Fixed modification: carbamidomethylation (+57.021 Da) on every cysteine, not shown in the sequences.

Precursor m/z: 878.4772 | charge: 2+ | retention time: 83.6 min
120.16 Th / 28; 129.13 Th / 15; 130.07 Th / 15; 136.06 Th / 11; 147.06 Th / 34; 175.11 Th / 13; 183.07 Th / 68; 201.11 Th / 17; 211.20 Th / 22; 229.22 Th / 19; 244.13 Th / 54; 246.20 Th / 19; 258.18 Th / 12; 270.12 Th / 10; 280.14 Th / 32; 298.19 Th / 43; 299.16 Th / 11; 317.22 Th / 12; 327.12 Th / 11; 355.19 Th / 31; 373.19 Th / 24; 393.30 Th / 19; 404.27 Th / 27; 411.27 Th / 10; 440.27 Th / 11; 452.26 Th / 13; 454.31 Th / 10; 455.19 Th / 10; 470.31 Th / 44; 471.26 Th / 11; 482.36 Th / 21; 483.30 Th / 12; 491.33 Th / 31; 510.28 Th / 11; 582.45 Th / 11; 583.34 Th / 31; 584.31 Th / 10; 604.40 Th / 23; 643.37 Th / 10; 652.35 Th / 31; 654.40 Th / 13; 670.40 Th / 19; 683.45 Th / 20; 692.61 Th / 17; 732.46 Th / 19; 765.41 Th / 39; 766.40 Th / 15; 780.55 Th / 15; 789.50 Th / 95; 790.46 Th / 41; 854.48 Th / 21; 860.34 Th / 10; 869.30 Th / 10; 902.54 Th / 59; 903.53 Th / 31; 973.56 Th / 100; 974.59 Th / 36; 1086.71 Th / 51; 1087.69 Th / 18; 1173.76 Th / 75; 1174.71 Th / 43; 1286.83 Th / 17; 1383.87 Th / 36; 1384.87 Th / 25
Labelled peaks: 973.56 -> y10; 789.50 -> y8; 1173.76 -> y12; 183.07 -> b2-H2O; 902.54 -> y9; 1086.71 -> y11; 470.31 -> b5; 1174.71 -> y12 M+1; 790.46 -> y8 M+1; 765.41 -> b8-H2O; 974.59 -> y10 M+1; 1383.87 -> y14; 147.06 -> y1; 652.35 -> b7-H2O; 583.34 -> b6; 355.19 -> b4-H2O; 491.33 -> y5; 903.53 -> y9 M+1; 404.27 -> y4; 1384.87 -> y14 M+1; 373.19 -> b4; 604.40 -> y6; 854.48 -> b9; 732.46 -> y7; 229.22 -> y2-NH3; 670.40 -> b7; 246.20 -> y2; 1087.69 -> y11 M+1; 692.61 -> y14^2; 1286.83 -> y13; 201.11 -> b2; 766.40 -> b8-H2O M+1; 129.13 -> y1-H2O; 130.07 -> b1; 452.26 -> b5-H2O; 317.22 -> y3; 258.18 -> b3; 471.26 -> b5 M+1; 584.31 -> b6 M+1
Sequence: (ac)-SAGDPLSLALGQISSAVK (high)
Monoisotopic mass: 1754.9414 Da | Precursor error: -0.9 ppm | Share of listed intensity explained: 74% | Backbone bonds with an ion: 17 of 17 | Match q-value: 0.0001 | Protein: CCR4-NOT transcription complex subunit 1 N-terminal domain-containing protein (A0A913YE13) | Residues: 2-19

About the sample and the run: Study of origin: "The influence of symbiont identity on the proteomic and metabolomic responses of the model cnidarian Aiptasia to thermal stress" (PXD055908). The biological material was derived from Exaiptasia diaphana. For digestion, trypsin was used. Measured on Orbitrap Fusion Lumos (HCD). Fragment masses are of low resolution, good to about 0.5 m/z.